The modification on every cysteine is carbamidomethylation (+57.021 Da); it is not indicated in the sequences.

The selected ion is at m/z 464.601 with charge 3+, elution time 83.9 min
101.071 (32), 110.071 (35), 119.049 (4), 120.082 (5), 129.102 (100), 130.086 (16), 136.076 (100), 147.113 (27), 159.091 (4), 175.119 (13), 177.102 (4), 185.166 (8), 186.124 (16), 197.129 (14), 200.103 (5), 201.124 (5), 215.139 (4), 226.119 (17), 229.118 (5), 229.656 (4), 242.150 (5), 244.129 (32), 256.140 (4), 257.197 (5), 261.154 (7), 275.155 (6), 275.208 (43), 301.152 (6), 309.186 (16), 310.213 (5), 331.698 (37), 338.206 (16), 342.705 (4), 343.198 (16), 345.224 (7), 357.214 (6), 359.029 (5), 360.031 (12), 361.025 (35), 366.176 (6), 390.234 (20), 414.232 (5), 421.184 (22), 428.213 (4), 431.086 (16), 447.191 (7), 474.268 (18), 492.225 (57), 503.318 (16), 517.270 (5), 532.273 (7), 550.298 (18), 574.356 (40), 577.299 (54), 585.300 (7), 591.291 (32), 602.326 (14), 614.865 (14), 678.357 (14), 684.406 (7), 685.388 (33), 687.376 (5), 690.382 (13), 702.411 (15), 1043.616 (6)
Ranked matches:
1. YGKDIIQALDKK: firm, 99%
Formula: C63H106N16O19
Intensity explained: 53%
Backbone bonds with an ion: 9 of 11
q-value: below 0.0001
Source protein: Annexin (nex-1, G5EEA8)
Location: 58-69
Measured neutral mass: 1390.781 Da
Stretches of unproven order: G2-K3, D4-I5
Peak identities: 147.11 y1, 275.21 y2, 390.23 y3, 503.32 y4, 574.36 y5, 702.41 y6, 1043.62 y9, 614.87 y11(2+), 577.30 b5, 690.38 b6, 129.10 y1-H2O, 130.09 y1-NH3, 257.20 y2-H2O, 684.41 y6-H2O, 685.39 y6-NH3, 342.71 y6-H2O(2+), 343.20 y6-NH3(2+), 447.19 b4-NH3, 550.30 b10-H2O(2+), 301.15 int GKD, 357.21 int KDI, 414.23 int GKDI, 428.21 int QALD, 101.07 Imm-Q, 136.08 Imm-Y
Likely also present: VHELAQIQEGLR, charge 3, m/z 464.92; its peaks: 175.12 y1, 345.22 y3, 366.18 b3, 474.27 y4, 602.33 y5, 678.36 b6

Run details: The sample comes from Caenorhabditis elegans. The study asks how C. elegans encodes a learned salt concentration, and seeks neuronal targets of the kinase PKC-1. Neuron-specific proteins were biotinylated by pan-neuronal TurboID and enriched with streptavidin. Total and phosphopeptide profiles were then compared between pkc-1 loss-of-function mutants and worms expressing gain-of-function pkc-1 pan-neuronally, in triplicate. The sample: material: whole animals, neuronal proteins labelled by TurboID; genotype: pan-neuronal pkc-1(A160E) gain of function; pan-neuronal TurboID; time: young adult; extract: streptavidin-enriched proteins, total peptides. The peptides result from digestion with trypsin. Recorded with HCD fragmentation (instrument: Q Exactive HF).